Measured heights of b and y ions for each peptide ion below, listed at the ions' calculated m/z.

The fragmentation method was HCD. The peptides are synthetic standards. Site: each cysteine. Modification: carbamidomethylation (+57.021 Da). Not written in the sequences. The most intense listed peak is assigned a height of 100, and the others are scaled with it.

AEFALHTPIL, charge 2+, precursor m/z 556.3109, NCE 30
132.102 88 y1+
201.087 100 b2+
245.186 25 y2+
342.239 10 y3+
348.155 21 b3+
419.193 9 b4+
434.222 15 b8++
669.336 15 b6+
764.466 13 y7+
770.383 35 b7+
867.436 12 b8+
911.535 36 y8+
980.520 32 b9+

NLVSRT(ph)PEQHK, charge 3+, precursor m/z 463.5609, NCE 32
147.113 32 y1+
228.134 38 b2+
284.172 30 y2+
319.666 17 y5++
327.203 6 b3+
412.230 10 y3+
488.224 8 y7++
531.740 82 y8++
581.274 100 y9++
637.816 10 y10++
638.326 61 y5+

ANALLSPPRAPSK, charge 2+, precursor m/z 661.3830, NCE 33
147.113 7 y1+
186.087 40 b2+
234.145 2 y2+
257.124 96 b3+
331.198 5 y3+
370.208 36 b4+
376.724 9 y7++
402.235 2 y4+
420.240 5 y8++
476.782 4 y9++
483.293 6 b5+
533.324 5 y10++
558.336 3 y5+
568.843 5 y11++
570.325 4 b6+
655.389 9 y6+
752.441 93 y7+
839.473 100 y8+
920.531 1 b9+
952.557 64 y9+
991.568 3 b10+
1065.641 11 y10+
1136.679 6 y11+